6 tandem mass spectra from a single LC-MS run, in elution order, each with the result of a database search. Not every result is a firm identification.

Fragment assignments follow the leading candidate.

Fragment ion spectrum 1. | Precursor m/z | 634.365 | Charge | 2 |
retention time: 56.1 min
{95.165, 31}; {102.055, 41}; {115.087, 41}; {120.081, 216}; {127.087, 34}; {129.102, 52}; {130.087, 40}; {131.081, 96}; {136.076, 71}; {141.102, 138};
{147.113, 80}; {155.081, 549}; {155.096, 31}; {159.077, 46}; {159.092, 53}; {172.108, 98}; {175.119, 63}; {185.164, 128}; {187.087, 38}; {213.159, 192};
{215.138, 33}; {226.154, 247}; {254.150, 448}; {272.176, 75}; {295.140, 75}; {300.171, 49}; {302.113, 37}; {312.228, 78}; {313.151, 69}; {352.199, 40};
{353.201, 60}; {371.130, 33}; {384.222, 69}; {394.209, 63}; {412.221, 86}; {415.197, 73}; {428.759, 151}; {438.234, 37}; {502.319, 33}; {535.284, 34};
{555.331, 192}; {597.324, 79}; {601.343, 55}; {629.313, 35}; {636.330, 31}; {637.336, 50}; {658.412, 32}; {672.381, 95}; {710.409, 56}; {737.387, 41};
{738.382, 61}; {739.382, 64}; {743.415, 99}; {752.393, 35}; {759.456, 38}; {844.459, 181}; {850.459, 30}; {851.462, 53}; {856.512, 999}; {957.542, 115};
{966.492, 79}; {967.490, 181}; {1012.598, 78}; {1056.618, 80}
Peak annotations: y1+ +K (147.113); y4+ +ELL (502.319); y6+ +GV (658.412); y7+ +T (759.456); y8+ +P (856.512); y8++ (428.759); y10+ +GV (1012.598); y11++ +P (555.331); b2+ +SA (159.077); b4+ +PG (313.151); b5+ +V (412.221); y1-H2O+ (129.102); y1-NH3+ (130.087); b4-H2O+ (295.140); b5-H2O+ (394.209); a2+ (131.081); a5+ (384.222); int PGV (254.150); int PTGVEL (597.324); imm E (102.055)
Matches:
- SAPGVPTGVELLK [99%]
Modifications: none
Theoretical neutral mass: 1266.7184 Da
Bonds covered: 8 of 12
Termini: one end was not made by the enzyme

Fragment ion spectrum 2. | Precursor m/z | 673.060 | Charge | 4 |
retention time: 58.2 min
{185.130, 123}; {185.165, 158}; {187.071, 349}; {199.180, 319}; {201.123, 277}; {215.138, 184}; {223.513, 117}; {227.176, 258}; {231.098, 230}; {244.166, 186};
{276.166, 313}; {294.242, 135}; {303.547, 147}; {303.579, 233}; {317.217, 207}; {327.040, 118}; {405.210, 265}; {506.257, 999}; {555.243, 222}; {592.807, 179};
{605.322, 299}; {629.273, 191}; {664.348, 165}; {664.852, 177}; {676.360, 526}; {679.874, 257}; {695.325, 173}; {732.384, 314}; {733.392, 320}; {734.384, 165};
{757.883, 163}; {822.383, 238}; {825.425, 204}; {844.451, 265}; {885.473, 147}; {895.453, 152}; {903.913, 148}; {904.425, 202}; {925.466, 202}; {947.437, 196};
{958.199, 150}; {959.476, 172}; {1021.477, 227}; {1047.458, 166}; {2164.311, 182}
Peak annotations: y2+ +TR (276.166); y3+ +E (405.210); y4+ +T (506.257); y5+ +V (605.322); y6+ +A (676.360); y8+ +PA (844.451); y9+ +D (959.476); y11++ +PK (592.807); y14++ +ESN (757.883); y15++ +E (822.383); y16++ +Y (903.913); y17++ +S (947.437); b2+ +GE (187.071)
Matches:
- GEVTEMFSYEESNPKDPAAVTETR isolated at M+2 [99%]
Modifications: none
Theoretical neutral mass: 2686.2068 Da
Bonds covered: 13 of 23

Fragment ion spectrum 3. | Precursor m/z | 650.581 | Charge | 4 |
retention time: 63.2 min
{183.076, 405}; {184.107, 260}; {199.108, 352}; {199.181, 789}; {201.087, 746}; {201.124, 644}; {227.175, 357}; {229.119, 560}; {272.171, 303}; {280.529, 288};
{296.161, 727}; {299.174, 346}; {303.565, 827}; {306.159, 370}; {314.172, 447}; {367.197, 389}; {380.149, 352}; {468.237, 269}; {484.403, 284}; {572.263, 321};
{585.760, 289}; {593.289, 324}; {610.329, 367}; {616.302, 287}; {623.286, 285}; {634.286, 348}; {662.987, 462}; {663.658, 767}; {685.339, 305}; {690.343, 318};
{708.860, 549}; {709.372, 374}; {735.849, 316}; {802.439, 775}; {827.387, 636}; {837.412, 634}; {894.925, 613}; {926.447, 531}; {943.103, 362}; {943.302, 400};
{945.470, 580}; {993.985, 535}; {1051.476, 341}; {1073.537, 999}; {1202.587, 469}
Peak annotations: y2+ +MR (306.159); y4+ +HE (572.263); y5+ +I (685.339); y5+++ (229.119); y12++ (708.860); y14++ +AW (837.412); y15++ +D (894.925); y16++ +T (945.470); y17++ +P (993.985); y17+++ (662.987); b2+ +EA (201.087); b3+ +L (314.172); b2-H2O+ (183.076); b3-H2O+ (296.161); b4-H2O+ (367.197); b20-H2O++ (1073.537); int PT (199.108); int TV (201.124)
Matches:
- EALAINPTDAWSVHTVAHIHEMR isolated at M+1 [85%]
Modifications: none
Theoretical neutral mass: 2597.2809 Da
Bonds covered: 10 of 22

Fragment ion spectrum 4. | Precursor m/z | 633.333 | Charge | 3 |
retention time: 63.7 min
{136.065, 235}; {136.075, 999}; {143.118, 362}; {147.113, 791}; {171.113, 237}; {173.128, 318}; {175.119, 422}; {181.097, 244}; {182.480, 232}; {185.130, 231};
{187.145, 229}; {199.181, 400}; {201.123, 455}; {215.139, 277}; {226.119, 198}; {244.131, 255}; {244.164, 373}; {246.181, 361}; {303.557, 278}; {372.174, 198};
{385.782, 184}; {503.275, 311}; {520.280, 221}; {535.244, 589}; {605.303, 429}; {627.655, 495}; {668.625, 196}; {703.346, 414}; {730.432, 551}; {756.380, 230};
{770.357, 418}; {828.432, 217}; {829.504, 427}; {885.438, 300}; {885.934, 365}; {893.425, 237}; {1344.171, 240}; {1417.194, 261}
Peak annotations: y1+ +K (147.113); y2+ +V (246.181); y6+ (730.432); y7+ +V (829.504); y15++ (885.438); b2+ +KD (244.131); b9++ (535.244); b13++ (770.357); b2-H2O+ (226.119); parent-NH3+++ (627.655); int LEE (372.174); y15++ isotope (885.934)
Matches:
- KDIN[Deamidated]TTEEHVLEEIVK [80%]

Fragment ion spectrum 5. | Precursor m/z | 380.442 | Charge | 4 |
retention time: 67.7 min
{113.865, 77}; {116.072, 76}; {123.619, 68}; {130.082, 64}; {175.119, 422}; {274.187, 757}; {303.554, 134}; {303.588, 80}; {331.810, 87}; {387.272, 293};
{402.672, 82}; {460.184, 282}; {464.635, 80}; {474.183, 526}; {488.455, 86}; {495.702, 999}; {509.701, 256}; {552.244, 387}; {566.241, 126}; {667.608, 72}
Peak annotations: y1+ +R (175.119); y2+ +V (274.187); y3+ +I (387.272); b10++ (566.241)
Matches:
- QIM[Oxidation]QGAHSDFIVR isolated at M+1 [45%]

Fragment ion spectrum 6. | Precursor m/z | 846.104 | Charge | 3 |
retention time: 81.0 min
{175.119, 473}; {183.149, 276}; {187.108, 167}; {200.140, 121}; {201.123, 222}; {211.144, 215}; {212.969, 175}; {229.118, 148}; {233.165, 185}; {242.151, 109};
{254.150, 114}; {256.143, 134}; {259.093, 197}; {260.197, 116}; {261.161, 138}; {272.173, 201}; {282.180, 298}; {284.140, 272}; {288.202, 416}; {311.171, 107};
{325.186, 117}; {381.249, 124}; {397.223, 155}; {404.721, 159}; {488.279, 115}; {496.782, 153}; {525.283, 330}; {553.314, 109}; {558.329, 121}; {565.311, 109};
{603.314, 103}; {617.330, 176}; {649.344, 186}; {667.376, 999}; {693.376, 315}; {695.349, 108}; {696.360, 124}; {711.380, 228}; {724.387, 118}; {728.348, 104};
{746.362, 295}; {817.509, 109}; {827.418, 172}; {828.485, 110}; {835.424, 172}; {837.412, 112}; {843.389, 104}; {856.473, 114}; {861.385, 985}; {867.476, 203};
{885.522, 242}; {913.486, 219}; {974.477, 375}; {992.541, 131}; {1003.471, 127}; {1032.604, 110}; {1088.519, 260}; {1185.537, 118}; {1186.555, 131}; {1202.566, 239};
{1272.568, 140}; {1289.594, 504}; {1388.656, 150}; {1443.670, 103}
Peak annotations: y1+ +R (175.119); y4+ +ELA (488.279); y5+ +E (617.330); y6+ +E (746.362); y7+ +D (861.385); y8+ +I (974.477); y9+ +N (1088.519); y10+ +N (1202.566); y11+ +S (1289.594); y12+ +V (1388.656); y15++ +PIA (835.424); b3+ +GVP (254.150); b5+ +WL (553.314); b8+ +QSV (867.476); y6-H2O+ (728.348); y7-H2O+ (843.389); y10-NH3+ (1185.537); y11-NH3+ (1272.568); int PIA (282.180); int VPIA (381.249); int PWL (397.223); int PWLQ (525.283); int PWLQSV (711.380)
Matches:
- GVPWLQSVPIAVSNNIDEEELAR [99%]
Modifications: none
Theoretical neutral mass: 2535.2969 Da
Bonds covered: 13 of 22
Termini: one end was not made by the enzyme

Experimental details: Species sampled: Bos taurus. Sample details: strain: German Holstein; material: kidney cortex and medulla; medium: total mixed ration, 15% crude protein. enzyme=trypsin. Data were collected on Q Exactive HF.